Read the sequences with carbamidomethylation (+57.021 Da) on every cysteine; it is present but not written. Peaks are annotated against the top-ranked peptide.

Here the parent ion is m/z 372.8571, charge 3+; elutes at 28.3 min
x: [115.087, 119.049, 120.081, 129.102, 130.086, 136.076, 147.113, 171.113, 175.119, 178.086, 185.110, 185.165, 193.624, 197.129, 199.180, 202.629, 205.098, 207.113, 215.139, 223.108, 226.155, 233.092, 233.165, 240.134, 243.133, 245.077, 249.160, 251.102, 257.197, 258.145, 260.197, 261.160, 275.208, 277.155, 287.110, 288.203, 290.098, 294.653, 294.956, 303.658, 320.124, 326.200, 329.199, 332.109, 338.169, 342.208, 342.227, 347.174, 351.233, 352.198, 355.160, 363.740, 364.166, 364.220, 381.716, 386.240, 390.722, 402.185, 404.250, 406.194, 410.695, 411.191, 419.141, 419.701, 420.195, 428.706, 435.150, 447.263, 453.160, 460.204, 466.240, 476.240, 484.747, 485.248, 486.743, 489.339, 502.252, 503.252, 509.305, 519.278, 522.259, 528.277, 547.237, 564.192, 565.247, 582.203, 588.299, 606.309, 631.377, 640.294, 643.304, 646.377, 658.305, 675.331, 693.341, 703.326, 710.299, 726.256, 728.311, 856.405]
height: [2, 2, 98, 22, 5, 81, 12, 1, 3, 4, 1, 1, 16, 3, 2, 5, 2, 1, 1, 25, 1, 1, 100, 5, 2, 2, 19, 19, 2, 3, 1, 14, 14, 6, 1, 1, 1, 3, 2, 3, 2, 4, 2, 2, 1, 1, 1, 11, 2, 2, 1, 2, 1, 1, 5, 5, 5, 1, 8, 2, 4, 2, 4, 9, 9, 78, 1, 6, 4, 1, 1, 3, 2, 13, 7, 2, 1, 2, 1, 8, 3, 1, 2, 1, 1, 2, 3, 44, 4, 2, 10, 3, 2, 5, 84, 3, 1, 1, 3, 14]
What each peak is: 147.113 -> y(1) +K; 275.208 -> y(2) +K; 404.250 -> y(3) +E; 202.629 -> y(3)++; 519.278 -> y(4) +D; 606.309 -> y(5) +S; 303.658 -> y(5)++; 693.341 -> y(6) +S; 347.174 -> y(6)++; 856.405 -> y(7) +Y; 428.706 -> y(7)++; 485.248 -> y(8)++ +I; 261.160 -> b(2) +FI; 129.102 -> y(1)-H2O; 130.086 -> y(1)-NH3; 257.197 -> y(2)-H2O; 386.240 -> y(3)-H2O; 193.624 -> y(3)-H2O++; 502.252 -> y(4)-NH3; 588.299 -> y(5)-H2O; 294.653 -> y(5)-H2O++; 675.331 -> y(6)-H2O; 338.169 -> y(6)-H2O++; 419.701 -> y(7)-H2O++; 420.195 -> y(7)-NH3++; 476.240 -> y(8)-H2O++; 233.165 -> a(2); 223.108 -> YS-CO internal; 233.092 -> YS-H2O internal; 240.134 -> EK-H2O internal; 245.077 -> DE internal; 249.160 -> IY-CO internal; 251.102 -> YS internal; 258.145 -> EK internal; 277.155 -> IY internal; 290.098 -> SSD internal; 332.109 -> SDE internal; 419.141 -> SSDE internal; 453.160 -> YSSD internal; 460.204 -> SDEK internal; 120.081 -> imm F; 136.076 -> imm Y
Candidates:
* FIYSSDEKK (prob. 0.99)
Calculated monoisotopic mass: 1115.5499 Da | Explained intensity: 85%

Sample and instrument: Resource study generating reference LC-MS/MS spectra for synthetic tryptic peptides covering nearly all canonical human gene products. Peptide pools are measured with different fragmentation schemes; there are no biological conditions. Sample conditions: run type: standard. Peptides were fragmented with HCD. Sample: chemically synthesised peptides.